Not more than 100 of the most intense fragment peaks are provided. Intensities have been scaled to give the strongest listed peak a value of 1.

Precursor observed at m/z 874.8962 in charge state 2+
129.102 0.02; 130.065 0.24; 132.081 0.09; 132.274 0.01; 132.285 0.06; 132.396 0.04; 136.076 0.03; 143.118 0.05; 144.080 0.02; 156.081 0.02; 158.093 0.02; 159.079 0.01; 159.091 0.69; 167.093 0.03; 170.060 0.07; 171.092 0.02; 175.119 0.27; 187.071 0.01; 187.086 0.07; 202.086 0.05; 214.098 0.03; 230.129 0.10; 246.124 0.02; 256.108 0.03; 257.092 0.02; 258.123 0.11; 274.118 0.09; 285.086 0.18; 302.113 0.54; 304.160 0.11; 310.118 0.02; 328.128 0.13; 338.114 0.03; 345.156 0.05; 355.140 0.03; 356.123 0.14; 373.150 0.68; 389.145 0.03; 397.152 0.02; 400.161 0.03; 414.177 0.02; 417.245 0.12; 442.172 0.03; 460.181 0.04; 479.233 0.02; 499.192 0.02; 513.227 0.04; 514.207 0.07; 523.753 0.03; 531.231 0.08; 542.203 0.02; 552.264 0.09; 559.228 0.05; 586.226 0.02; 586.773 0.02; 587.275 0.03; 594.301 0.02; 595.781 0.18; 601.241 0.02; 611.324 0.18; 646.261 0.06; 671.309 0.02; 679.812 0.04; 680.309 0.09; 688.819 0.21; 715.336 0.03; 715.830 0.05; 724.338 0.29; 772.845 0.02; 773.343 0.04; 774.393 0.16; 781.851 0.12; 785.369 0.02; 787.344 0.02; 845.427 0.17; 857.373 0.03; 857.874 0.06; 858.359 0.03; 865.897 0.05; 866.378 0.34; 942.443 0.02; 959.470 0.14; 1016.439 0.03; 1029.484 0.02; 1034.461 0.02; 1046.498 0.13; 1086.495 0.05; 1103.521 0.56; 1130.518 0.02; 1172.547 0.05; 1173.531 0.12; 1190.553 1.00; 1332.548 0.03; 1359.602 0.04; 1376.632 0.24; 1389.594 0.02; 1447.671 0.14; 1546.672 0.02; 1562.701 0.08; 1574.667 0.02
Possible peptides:
1. WDAWSGSNAYH[Carbamidomethyl]IER - 90%
Formula: C78H105N23O24
Calculated monoisotopic mass: 1747.7703 Da
Precursor error: +4.3 ppm
Share of listed intensity explained: 79%
Cleavages seen: 13 of 13
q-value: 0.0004
Source protein: Beta-crystallin A3 (CRYBA1, P05813)
Precursor neutral mass: 1747.778 Da
Stretches of unproven order: none
Annotated peaks:
- y10, 1190.55
- Imm-W, 159.09
- b3, 373.15
- y9, 1103.52
- b2, 302.11
- precursor-17(2+), 866.38
- y12(2+), 724.34
- y1, 175.12
- y11, 1376.63
- y11(2+), 688.82
- y4, 611.32
- y10(2+), 595.78
- y6, 845.43
- y5, 774.39
- y7, 959.47
- y12, 1447.67
- y8, 1046.50
- y13(2+), 781.85
- y10-17, 1173.53
- y3, 417.25
- AW internal, 258.12
- y2, 304.16
- AW-28 internal, 230.13
- y11-17(2+), 680.31
- a2, 274.12
- y9(2+), 552.26
- y13, 1562.70
- a4, 531.23
- b5, 646.26
- y12-17(2+), 715.83
- b4, 559.23
- y9-17, 1086.50
- y10-18, 1172.55
- a3, 345.16
- y13-17(2+), 773.34
- y11-17, 1359.60
- DAWS internal, 460.18
- y11-18(2+), 679.81
- b3-18, 355.14
- y12-18(2+), 715.34
- y8(2+), 523.75
- Imm-Y, 136.08
- b11, 1332.55
- b13, 1574.67
- y4-17, 594.30
- y7-17, 942.44
- y1-17, 158.09
- y10-18(2+), 586.77
- a13, 1546.67
- y13-18(2+), 772.85
- DA internal, 187.07

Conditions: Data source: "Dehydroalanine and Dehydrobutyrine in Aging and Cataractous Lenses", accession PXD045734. Sampled organism(s): Homo sapiens. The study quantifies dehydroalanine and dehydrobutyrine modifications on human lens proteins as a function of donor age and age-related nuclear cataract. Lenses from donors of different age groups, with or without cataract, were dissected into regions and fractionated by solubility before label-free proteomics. The digestion used trypsin. Run on Q Exactive, fragmented with HCD.